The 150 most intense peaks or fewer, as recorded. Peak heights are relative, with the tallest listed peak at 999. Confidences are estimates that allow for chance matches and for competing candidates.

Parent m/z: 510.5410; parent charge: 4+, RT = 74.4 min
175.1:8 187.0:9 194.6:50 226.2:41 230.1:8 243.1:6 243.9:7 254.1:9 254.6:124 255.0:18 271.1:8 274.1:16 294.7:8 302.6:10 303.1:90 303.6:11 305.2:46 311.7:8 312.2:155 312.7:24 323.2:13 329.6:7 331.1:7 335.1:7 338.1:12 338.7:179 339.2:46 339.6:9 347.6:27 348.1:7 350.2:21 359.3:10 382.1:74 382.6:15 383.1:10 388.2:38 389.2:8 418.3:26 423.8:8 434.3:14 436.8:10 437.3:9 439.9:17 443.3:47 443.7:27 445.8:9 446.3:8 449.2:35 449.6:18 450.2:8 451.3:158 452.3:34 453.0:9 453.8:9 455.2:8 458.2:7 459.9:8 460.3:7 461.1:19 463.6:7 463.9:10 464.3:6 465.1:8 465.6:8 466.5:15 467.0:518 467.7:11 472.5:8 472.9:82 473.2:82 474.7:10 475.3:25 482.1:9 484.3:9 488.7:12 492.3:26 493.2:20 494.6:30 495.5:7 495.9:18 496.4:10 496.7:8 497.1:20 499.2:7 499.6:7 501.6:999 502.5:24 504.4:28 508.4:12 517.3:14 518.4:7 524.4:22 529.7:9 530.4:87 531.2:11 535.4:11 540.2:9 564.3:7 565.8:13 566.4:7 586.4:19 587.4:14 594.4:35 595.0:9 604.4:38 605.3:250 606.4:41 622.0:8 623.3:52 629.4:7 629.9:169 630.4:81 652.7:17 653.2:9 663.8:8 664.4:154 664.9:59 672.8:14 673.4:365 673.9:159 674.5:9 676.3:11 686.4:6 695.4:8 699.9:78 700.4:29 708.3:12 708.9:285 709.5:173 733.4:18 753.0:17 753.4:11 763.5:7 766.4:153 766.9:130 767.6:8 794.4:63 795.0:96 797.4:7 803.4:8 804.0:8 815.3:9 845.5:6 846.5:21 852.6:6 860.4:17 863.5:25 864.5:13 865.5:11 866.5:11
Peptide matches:
1. [TMTpro]-IVSLEHFGASADGK[TMTpro], 99%
PTMs: a TMTpro tag on the N-terminus and a TMTpro tag on K14
Formula: C79[13C]14H149N19[15N]4O27
Intensity explained: 32%
Cleavages seen: 9 of 13
Measured neutral mass: 2038.135 Da
Peak labels:
  451.3 y1
  254.6 y2²⁺
  623.3 y3
  312.2 y3²⁺
  418.3 b1
  604.4 b3
  846.5 b5
  594.4 b8²⁺
  629.9 b9²⁺
  673.4 b10²⁺
  708.9 b11²⁺
  766.4 b12²⁺
  795.0 b13²⁺
  605.3 y3-H2O
  664.4 b10-H2O²⁺
  452.3 y1 iso1

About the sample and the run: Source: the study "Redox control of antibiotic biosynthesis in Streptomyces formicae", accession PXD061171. The sample material stems from Streptomyces formicae. Sample details: material: whole-cell biomass; medium: SFM agar; time: 5 days growth. The digesting enzyme was trypsin. The fragmentation method was CID, and the measurements were made on Orbitrap Eclipse. The fragment scans are low resolution (about ±0.5 m/z).